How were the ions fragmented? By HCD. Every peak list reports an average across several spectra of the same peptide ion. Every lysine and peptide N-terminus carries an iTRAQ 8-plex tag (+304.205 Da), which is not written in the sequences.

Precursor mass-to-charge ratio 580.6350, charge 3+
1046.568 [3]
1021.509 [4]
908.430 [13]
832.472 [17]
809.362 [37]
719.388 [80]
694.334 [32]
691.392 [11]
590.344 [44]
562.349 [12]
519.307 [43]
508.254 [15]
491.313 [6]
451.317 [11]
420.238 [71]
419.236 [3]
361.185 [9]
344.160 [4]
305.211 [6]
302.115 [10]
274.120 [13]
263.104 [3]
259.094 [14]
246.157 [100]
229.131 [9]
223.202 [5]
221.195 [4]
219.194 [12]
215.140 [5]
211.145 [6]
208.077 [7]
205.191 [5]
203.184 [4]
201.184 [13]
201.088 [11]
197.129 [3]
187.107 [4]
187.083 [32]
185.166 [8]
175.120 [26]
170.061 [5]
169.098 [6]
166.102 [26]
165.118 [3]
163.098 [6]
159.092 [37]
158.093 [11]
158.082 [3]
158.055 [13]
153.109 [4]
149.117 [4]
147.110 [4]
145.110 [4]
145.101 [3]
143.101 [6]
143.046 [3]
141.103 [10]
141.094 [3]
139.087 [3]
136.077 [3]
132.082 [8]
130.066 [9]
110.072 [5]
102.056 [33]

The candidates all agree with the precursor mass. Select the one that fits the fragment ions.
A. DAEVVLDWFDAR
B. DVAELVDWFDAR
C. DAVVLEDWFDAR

Result: B, DVAELVDWFDAR. How many b and y ions does each candidate match? 10 for A, 14 for B and 9 for C.

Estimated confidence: very strong, 99%
Explained peaks:
246.157: y2
719.388: b4
420.238: b1
590.344: b3
519.307: b2
159.092: imm(W)
809.362: y6
102.056: imm(E)
694.334: y5
175.120: y1
832.472: b5
508.254: y4
908.430: y7
274.120: internal DW-28
562.349: a3
691.392: a4
201.088: internal AE
158.093: y1-17
302.115: internal DW
361.185: y3
229.131: y2-17
491.313: a2
305.211: cleaved tag
1021.509: y8
344.160: y3-17
263.104: internal FD
1046.568: b7